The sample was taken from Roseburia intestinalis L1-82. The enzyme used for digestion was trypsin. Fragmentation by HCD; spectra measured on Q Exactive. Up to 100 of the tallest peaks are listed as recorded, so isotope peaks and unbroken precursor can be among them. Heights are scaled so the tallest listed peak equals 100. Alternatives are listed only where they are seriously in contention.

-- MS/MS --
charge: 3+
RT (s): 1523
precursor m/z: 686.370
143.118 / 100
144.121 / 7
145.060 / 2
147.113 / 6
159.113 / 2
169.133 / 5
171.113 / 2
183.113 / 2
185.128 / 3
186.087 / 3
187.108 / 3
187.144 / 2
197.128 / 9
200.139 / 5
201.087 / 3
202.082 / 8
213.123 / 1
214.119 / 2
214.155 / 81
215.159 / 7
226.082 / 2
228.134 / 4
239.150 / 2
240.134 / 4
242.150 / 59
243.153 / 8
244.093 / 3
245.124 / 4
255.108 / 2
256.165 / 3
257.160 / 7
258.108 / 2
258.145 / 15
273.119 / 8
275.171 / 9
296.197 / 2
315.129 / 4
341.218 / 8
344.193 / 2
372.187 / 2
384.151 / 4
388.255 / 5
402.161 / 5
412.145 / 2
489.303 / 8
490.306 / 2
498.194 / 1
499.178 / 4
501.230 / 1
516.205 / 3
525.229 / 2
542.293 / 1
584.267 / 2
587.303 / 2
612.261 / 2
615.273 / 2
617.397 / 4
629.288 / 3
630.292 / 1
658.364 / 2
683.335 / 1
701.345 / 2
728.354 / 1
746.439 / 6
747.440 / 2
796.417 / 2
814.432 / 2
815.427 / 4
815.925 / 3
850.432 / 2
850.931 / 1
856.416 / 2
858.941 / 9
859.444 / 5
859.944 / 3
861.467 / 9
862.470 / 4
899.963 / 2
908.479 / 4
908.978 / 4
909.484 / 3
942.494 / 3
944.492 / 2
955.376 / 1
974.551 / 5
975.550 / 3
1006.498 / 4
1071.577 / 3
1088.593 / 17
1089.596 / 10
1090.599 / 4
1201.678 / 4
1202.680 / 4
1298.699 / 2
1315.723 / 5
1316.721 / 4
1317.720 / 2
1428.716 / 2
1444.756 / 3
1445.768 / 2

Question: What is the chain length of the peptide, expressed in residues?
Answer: It contains 19 residues.

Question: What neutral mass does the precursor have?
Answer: The calculation (m/z − 1.00728) × 3 returns 2056.088 Da.

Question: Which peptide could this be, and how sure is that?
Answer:
1. (+57.02)-LAVSGGAENINLDEKTIQK, probability 0.90

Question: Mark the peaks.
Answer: 143.118 a1, 144.121 a1 iso1, 145.060 int SG, 147.113 y1, 159.113 int VS-CO, 171.113 b1, 186.087 int GGA, 187.108 int VS, 200.139 int NI-CO, 201.087 int AE, 202.082 int SGG, 214.155 a2, 215.159 a2 iso1, 226.082 int EN-H2O, 228.134 int NI, 242.150 b2, 243.153 b2 iso1, 244.093 int EN, 257.160 y2-H2O, 258.108 int GAE, 258.145 y2-NH3, 273.119 int SGGA, 275.171 y2, 315.129 int AEN, 341.218 b3, 388.255 y3, 489.303 y4, 490.306 y4 iso1, 542.293 b6, 617.397 y5, 658.364 y11++, 746.439 y6, 747.440 y6 iso1, 815.427 y15++, 815.925 y15++ iso1, 850.432 y16-NH3++, 850.931 y16-NH3++ iso1, 856.416 b9, 858.941 y16++, 859.444 y16++ iso1, 859.944 y16++ iso2, 861.467 y7, 862.470 y7 iso1, 899.963 y17-NH3++, 908.479 y17++, 908.978 y17++ iso1, 909.484 y17++ iso2, 974.551 y8, 975.550 y8 iso1, 1071.577 y9-NH3, 1088.593 y9, 1089.596 y9 iso1, 1090.599 y9 iso2, 1201.678 y10, 1202.680 y10 iso1, 1298.699 y11-NH3, 1315.723 y11, 1316.721 y11 iso1, 1317.720 y11 iso2, 1444.756 y12, 1445.768 y12 iso1

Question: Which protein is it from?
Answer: Membrane-associated protease 1 (RIL182_02786, C7GEF0), residues 5 to 23.

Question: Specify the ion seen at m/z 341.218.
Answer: m/z 341.218 corresponds to b3, i.e. the first 3 residues (LAV), charge 1+.

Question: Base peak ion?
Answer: The ion a1 gives the peak at m/z 143.118; it corresponds to the first residue (L), charge 1+, minus CO.

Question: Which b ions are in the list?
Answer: b1, b2, b3, b6 and b9.